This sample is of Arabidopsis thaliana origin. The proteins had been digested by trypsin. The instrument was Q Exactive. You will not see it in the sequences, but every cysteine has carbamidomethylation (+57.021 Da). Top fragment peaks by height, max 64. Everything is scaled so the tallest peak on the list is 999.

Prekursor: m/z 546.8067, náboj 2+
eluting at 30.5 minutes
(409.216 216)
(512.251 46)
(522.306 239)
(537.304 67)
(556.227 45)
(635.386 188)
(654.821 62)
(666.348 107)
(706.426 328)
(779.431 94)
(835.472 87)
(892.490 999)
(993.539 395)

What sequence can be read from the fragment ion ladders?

In neutral form, the 2+ precursor at m/z 546.8067 has a mass of 1091.599 Da.

The y ladder begins at 19.018 (water plus a proton) and is read from the C-terminus:
y ion 409.216: +390.198 = residues not identified by this step
y ion 522.306: +113.090 = L/I
y ion 635.386: +113.080 = L/I
y ion 706.426: +71.040 = A
y ion 835.472: +129.046 = E
y ion 892.490: +57.018 = G
y ion 993.539: +101.049 = T
The last y ion falls 99.07 short of MH+, which corresponds to V

Reading, N- to C-terminus: VTGEALL<390.198> (unresolved stretches are given as masses). L is written for L/I.

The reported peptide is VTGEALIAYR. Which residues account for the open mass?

AYR weighs 390.202, for the gap of 390.198.
Whole peptide: calculated 1091.598 Da, measured 1091.599.

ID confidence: almost certain, 99%
Peaks accounted for: 409.216 [y3], 522.306 [y4], 635.386 [y5], 706.426 [y6], 835.472 [y7], 892.490 [y8], 993.539 [y9]